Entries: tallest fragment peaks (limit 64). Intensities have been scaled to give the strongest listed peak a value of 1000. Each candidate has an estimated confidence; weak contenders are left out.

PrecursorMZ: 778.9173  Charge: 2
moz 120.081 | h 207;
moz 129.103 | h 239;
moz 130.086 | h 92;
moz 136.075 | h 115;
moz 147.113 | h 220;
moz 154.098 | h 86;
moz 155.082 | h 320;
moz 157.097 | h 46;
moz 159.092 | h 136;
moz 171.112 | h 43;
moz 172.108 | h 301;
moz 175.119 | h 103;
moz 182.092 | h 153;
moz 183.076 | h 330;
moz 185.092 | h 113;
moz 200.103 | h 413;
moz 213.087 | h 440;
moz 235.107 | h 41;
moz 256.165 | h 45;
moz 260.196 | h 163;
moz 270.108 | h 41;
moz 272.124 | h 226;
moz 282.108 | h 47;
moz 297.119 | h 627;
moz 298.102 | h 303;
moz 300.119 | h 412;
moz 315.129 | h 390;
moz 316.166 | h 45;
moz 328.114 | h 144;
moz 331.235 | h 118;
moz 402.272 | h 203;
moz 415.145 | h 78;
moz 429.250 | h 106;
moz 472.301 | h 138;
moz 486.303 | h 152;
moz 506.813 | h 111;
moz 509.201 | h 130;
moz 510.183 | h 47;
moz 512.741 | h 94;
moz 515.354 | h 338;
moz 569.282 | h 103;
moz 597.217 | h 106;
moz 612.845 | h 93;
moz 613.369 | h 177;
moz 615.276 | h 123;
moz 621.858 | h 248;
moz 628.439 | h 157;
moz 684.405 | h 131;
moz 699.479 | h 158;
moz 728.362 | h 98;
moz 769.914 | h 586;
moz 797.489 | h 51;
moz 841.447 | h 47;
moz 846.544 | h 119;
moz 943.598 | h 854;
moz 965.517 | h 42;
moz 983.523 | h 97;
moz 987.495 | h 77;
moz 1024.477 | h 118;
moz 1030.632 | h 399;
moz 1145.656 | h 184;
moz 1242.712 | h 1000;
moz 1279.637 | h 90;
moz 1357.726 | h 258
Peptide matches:
- QADPDSPFAILAALK	firm, 99%
Formula: C71H113N17O22
Monoisotopic mass: 1555.8246 Da
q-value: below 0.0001
Neutral mass: 1555.820 Da
Residues the ladder does not order: Q1-A2
Marked peaks: immonium F = 120.081, y(1)-H2O+ = 129.103, y(1)-NH3+ = 130.086, y(1)+ = 147.113, internal SP-CO = 157.097, a(2)+ = 172.108, b(2)-H2O+ = 182.092, b(2)-NH3+ = 183.076, internal SP = 185.092, b(2)+ = 200.103, internal DP = 213.087, internal LAA = 256.165, y(2)+ = 260.196, internal PDS-H2O = 282.108, b(3)-H2O+ = 297.119, b(3)-NH3+ = 298.102, internal PDS = 300.119, b(3)+ = 315.129, internal PFA = 316.166, internal DPD = 328.114, y(3)+ = 331.235, y(4)+ = 402.272, internal DPDS = 415.145, internal PFAI = 429.250, y(9)++ = 472.301, y(10)-H2O++ = 506.813, b(5)-H2O+ = 509.201, b(5)-NH3+ = 510.183, y(5)+ = 515.354, b(6)-NH3+ = 597.217, y(12)-H2O++ = 612.845, internal PFAILA = 613.369, internal PDSPFA = 615.276, y(12)++ = 621.858, y(6)+ = 628.439, y(7)+ = 699.479, p-H2O++ = 769.914, y(8)+ = 846.544, y(9)+ = 943.598, b(10)-H2O+ = 1024.477, y(10)+ = 1030.632, y(11)+ = 1145.656, y(12)+ = 1242.712, b(13)-H2O+ = 1279.637, y(13)+ = 1357.726

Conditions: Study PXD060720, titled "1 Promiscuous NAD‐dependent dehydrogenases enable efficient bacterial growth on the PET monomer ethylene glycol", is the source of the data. organism=Paracoccus denitrificans SD1. Cell pellets lysed in detergent with heat and sonication, reduced (TCEP), alkylated (iodoacetamide), SP3 cleanup and tryptic digest, C18 desalting; nanoLC C18 reversed-phase, Orbitrap, data-independent acquisition. Recorded for this sample: material: cells. Proteins were subjected to digestion with trypsin. Spectra were recorded on Orbitrap Exploris 480 using HCD fragmentation.